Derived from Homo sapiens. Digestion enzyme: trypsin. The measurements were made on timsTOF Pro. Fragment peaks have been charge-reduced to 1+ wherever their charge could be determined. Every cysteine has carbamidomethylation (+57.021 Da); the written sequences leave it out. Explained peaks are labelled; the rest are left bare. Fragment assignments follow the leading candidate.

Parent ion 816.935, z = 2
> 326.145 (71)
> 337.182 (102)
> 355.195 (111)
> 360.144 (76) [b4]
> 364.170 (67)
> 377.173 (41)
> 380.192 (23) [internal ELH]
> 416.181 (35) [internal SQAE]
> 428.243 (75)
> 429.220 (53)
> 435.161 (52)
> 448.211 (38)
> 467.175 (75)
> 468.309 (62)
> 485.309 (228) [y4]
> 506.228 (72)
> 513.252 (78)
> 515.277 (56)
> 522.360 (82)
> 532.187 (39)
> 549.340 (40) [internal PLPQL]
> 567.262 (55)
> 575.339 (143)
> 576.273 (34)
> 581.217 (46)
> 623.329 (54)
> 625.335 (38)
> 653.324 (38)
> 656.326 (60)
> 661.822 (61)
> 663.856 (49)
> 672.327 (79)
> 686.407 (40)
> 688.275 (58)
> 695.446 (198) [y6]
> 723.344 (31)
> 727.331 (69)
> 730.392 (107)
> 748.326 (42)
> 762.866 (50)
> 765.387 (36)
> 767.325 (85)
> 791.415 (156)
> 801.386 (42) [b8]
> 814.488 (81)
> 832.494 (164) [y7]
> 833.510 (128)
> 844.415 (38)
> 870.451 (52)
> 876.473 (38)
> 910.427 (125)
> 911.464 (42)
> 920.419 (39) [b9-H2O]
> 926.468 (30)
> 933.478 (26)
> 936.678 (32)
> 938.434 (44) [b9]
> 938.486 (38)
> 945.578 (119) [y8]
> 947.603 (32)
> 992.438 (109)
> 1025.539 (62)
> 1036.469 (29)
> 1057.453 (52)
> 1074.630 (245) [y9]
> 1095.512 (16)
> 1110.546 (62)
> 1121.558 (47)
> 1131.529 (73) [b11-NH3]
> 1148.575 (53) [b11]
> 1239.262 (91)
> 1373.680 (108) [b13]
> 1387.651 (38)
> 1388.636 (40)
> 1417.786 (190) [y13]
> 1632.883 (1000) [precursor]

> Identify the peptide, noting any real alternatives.
SQGSQAELHPLPQLK
Estimated probability: 99%